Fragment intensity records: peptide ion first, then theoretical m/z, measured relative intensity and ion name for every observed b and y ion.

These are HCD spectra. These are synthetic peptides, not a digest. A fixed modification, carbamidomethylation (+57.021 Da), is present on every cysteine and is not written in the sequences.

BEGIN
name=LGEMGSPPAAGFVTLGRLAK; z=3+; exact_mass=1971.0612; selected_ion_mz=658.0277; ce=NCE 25
m/z (Th)          RelativeIntensity Ion
-----------------------------------------------------
147.113           2                 y1
171.113           14                b2
218.150           1                 y2
300.155           36                b3
429.282           1                 y8 2+
431.196           8                 b4
488.217           3                 b5
544.357           2                 y5
575.249           5                 b6
650.890           7                 y13 2+
657.441           1                 y6
672.302           1                 b7
699.417           100               y14 2+
742.933           26                y15 2+
758.488           3                 y7
771.444           77                y16 2+
836.964           37                y17 2+
857.557           1                 y8
901.485           6                 y18 2+
929.996           20                y19 2+
1061.647          1                 y10
1300.774          1                 y13
END

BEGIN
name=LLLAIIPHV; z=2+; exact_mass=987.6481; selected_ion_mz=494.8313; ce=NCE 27
m/z (Th)          RelativeIntensity Ion
-----------------------------------------------------
118.086           1                 y1
227.175           76                b2
255.145           9                 y2
289.687           2                 y5 2+
340.259           16                b3
352.198           100               y3
381.747           12                y7 2+
411.297           12                b4
438.289           2                 y8 2+
465.282           17                y4
524.381           4                 b5
578.366           30                y5
649.403           53                y6
762.487           77                y7
875.571           6                 y8
END

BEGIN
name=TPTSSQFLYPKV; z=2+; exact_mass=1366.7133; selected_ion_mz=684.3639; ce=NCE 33
m/z (Th)          RelativeIntensity Ion
-----------------------------------------------------
199.108           33                b2
246.181           30                y2
300.155           7                 b3
343.234           100               y3
387.187           4                 b4
474.219           2                 b5
506.297           36                y4
602.278           7                 b6
619.381           5                 y5
633.840           13                y11 2+
749.346           12                b7
766.450           10                y6
862.430           9                 b8
894.508           5                 y7
981.540           12                y8
1025.494          4                 b9
1068.572          28                y9
1169.620          30                y10
1266.673          3                 y11
END